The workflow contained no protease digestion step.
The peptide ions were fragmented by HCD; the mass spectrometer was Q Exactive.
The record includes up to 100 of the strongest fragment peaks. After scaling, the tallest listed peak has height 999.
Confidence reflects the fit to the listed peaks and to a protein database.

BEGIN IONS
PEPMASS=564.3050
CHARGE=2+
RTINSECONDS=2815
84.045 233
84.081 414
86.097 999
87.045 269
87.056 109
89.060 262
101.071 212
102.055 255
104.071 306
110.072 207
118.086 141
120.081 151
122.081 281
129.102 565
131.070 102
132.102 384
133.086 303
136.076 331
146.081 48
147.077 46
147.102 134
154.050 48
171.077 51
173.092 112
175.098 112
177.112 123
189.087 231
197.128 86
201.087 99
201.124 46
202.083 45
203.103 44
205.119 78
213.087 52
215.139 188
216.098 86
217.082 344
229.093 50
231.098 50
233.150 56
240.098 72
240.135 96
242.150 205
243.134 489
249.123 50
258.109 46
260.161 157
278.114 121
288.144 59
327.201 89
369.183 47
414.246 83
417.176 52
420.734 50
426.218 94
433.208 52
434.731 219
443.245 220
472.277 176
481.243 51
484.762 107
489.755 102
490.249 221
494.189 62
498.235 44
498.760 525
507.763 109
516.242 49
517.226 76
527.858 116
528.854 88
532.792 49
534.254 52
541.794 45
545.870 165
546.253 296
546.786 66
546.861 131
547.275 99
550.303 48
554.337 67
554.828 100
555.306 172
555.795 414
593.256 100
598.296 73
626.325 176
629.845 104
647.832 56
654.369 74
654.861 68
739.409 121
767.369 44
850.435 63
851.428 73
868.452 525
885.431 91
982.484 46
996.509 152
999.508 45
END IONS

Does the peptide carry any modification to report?
No, none.

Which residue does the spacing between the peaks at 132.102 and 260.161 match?
Gap: 128.059 | Match: glutamine (Q) | Residue mass: 128.059

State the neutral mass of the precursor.
Result 1126.595 Da; calc: (m/z − 1.00728) × 2.

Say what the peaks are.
{"132.102": "y1", "260.161": "y2", "999.508": "y8", "414.246": "b3", "626.325": "b5", "739.409": "b6", "868.452": "b7", "434.731": "b7++", "996.509": "b8", "498.760": "b8++", "242.150": "y2-H2O", "243.134": "y2-NH3", "982.484": "y8-NH3", "240.135": "b2-H2O", "850.435": "b7-H2O", "851.428": "b7-NH3", "426.218": "b7-NH3++", "489.755": "b8-H2O++", "490.249": "b8-NH3++", "555.306": "parent-H2O++", "555.795": "parent-NH3++", "84.045": "Imm-E-H2O", "84.081": "Imm-K-NH3", "86.097": "Imm-L/I", "101.071": "Imm-Q", "102.055": "Imm-E"}

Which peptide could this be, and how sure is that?
KERPDLEQL
Posterior probability: 0.99

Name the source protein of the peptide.
Dynein axonemal heavy chain 17 (DNAH17, Q9UFH2), residues 3569 to 3577.